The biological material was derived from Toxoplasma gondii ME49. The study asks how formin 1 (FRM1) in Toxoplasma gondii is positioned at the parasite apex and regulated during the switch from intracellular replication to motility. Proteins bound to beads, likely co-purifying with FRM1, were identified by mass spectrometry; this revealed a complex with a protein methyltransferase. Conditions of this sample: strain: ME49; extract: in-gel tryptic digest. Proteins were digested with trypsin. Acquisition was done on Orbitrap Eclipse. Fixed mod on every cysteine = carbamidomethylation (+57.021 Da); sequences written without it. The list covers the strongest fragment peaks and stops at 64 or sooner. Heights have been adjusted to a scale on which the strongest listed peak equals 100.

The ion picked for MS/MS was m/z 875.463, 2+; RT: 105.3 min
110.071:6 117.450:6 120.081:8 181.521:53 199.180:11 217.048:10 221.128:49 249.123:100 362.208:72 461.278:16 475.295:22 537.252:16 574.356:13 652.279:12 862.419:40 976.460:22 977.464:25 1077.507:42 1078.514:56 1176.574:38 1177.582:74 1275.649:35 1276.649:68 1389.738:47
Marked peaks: 537.25 = y4; 652.28 = y5; 862.42 = y7; 976.46 = y8; 1077.51 = y9; 1176.57 = y10; 1275.65 = y11; 249.12 = b2; 362.21 = b3; 475.30 = b4; 574.36 = b5; 221.13 = a2; 120.08 = Imm-F; 977.46 = y8 13C
Match: TFIIVVTNPLDCMVK
Conf.: very likely, 90%
Mods: only the fixed ones; Molecular formula: C79H132N18O22S2; Share of listed intensity explained: 59%; Observed mass: 1748.911 Da